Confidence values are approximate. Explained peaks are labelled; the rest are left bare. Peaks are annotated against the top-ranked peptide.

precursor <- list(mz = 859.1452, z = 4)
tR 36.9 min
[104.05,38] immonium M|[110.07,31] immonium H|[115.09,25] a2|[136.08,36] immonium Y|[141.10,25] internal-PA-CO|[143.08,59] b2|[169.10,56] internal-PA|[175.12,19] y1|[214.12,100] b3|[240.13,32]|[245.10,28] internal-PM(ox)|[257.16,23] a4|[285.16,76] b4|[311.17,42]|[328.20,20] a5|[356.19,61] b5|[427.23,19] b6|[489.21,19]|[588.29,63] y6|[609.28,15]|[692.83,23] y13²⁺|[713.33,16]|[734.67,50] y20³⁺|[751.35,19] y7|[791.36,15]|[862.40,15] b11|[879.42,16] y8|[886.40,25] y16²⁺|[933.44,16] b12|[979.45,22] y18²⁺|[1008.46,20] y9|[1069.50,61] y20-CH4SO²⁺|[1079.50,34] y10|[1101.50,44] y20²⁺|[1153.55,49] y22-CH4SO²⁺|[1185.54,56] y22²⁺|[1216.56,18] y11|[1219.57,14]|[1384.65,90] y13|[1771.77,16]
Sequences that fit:
  AAAAAAGGGYTAMPAPM(ox)SVYSHPAHAEQYPGGMAR, 99%
Modified residues: oxidation on M17; Elemental formula: C148H221N43O46S3; Theoretical neutral mass: 3432.5438 Da; Backbone bonds with an ion: 19 of 34; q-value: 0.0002; Protein: Forkhead box protein C1 (FOXC1, Q12948); Residues: 28-62; Species: Homo sapiens; Precursor neutral mass: 3432.552 Da; Order not fixed by the main ion series: G7-T11, P14-A15, P16-M17, S18-V19, Y20-H22, P23-A24, P30-A34

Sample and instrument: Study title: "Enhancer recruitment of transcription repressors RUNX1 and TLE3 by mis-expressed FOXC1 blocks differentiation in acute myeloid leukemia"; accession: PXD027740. The specimen is from Homo sapiens. Cells double crosslinked (DSG, formaldehyde), nuclear lysate sonicated, immunoprecipitated with FOXC1 or IgG on Protein G Dynabeads, on-bead trypsin digestion, C18 cleanup; Dionex UltiMate 3000 nanoLC with Q Exactive, full MS 70K, HCD MS2 35K; SequestHT search. Experimental condition: strain: Fujioka; material: cultured cells, crosslinked nuclear lysate; clinical group: acute myeloid leukemia; treatment: FOXC1 antibody pull-down; extract: RIME immunoprecipitate. The digestion used trypsin. Instrument = Q Exactive; fragmentation = HCD.